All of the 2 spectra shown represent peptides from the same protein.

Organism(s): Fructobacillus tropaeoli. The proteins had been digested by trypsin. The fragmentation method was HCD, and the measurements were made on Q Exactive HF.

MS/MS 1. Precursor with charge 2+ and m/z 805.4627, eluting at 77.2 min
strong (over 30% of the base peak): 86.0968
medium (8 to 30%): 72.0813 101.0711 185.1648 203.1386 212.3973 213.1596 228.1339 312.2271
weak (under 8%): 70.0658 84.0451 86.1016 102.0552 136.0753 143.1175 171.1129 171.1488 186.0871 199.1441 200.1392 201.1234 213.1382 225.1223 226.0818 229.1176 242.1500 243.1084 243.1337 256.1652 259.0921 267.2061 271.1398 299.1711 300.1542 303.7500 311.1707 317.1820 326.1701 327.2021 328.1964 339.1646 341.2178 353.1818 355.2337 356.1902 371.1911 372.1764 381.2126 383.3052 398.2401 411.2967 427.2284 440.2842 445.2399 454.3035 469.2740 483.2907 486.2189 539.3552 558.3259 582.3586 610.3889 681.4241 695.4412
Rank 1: LVVVQAAIEEIQGGLA
Probability correct: 0.99
Assignments: immonium V (72.0813); immonium E-H2O (84.0451); immonium L/I (86.0968); immonium Q (101.0711); immonium E (102.0552); internal-GL-CO (143.1175); internal-GL (171.1129); internal-VV-CO (171.1488); a2 (185.1648); internal-QG (186.0871); internal-VV (199.1441); internal-VQ-CO (200.1392); y2 (203.1386); b2 (213.1596); internal-IE-H2O (225.1223); internal-VQ (228.1339); y3-H2O (242.1500); internal-QGG (243.1084); internal-IE (243.1337); internal-AAI (256.1652); internal-EE (259.0921); internal-QAA (271.1398); y4-H2O (299.1711); b3 (312.2271); y4 (317.1820); internal-VVQ (327.2021); internal-EIQ-H2O (353.1818); internal-IQGG (356.1902); internal-EIQ (371.1911); internal-IEE (372.1764); internal-VVQA (398.2401); b4 (411.2967); y5 (445.2399); b5 (539.3552); y6 (558.3259); b6 (610.3889); b7 (681.4241)

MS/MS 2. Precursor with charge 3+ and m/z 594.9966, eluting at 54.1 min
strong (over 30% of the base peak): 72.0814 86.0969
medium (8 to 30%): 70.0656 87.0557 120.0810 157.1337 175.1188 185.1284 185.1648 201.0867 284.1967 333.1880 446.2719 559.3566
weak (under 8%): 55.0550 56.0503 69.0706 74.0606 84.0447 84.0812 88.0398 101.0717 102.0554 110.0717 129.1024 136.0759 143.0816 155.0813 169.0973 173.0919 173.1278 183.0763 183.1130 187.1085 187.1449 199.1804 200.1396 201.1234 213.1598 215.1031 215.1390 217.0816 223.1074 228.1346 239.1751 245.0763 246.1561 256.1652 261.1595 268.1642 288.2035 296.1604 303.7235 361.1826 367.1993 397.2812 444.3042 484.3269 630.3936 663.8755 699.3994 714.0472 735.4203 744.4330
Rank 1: ALVIVDEGNQNALLSAR
Probability correct: 0.99
Assignments: immonium V (72.0814); immonium E-H2O (84.0447); immonium L/I (86.0969); immonium N (87.0557); immonium D (88.0398); immonium Q (101.0717); immonium E (102.0554); a2 (157.1337); internal-LS-CO (173.1278); y1 (175.1188); internal-LS-H2O (183.1130); b2 (185.1284); internal-LV-CO (185.1648); internal-VD-CO (187.1085); internal-LS (201.1234); internal-LV (213.1598); internal-VD (215.1031); internal-DE-CO (217.0816); internal-DE (245.0763); y2 (246.1561); b3 (284.1967); y3 (333.1880); b4 (397.2812); y4 (446.2719); y5 (559.3566); y6 (630.3936); y7 (744.4330)

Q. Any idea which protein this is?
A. Large ribosomal subunit protein uL4 (rplD, A0A3F3H028).

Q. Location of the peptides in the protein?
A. ALVIVDEGNQNALLSAR (152-168), LVVVQAAIEEIQGGLA (192-207).

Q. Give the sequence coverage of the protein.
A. The peptides cover 33 of the 207 residues, i.e. 16%.